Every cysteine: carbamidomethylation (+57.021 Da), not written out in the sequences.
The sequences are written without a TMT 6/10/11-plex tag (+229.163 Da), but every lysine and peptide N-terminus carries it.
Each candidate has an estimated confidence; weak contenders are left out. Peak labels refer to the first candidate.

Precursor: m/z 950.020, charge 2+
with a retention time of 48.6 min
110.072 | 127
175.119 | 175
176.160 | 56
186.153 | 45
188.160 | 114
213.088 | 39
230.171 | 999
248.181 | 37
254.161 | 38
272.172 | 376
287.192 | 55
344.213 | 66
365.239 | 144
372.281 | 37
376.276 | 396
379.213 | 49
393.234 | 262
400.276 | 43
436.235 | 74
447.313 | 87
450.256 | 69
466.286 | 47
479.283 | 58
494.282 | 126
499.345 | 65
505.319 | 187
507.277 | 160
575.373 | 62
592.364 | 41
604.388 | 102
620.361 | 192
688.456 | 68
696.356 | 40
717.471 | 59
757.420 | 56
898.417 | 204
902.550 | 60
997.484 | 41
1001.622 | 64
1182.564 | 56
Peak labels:
230.17,whole tag
365.24,a1+
376.28,y1+
393.23,b1+
466.29,a2+
494.28,b2+
505.32,y2+
604.39,y3+
696.36,b3+
717.47,y4+
898.42,b5+
902.55,y6+
997.48,b6+
1001.62,y7+
1182.56,b8+
Possible peptides:
- YTW[+15.9949]SDVGQLVEK, probability 90%
Modifications: oxidation on W3 | Backbone bonds with an ion: 9 of 11 | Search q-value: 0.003 | Protein: Glycogen debranching enzyme (Agl, F8VPN4) | Position in protein: 192-203 | Protein's organism: Mus musculus | Stretches of unproven order: S4-D5, G7-Q8

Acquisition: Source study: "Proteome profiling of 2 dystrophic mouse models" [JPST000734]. Sample: Mus musculus. Conditions of this sample: strain: C57BL/6 background; material: tibialis anterior muscle; health: mixed: healthy and Duchenne muscular dystrophy models; time: 80 weeks of age; multiplexed genotypes: wild type, mdx, mdx52 (3 mice each); fraction: IEF fraction 43. The protease here was trypsin. Instrument and fragmentation method: Q Exactive, HCD.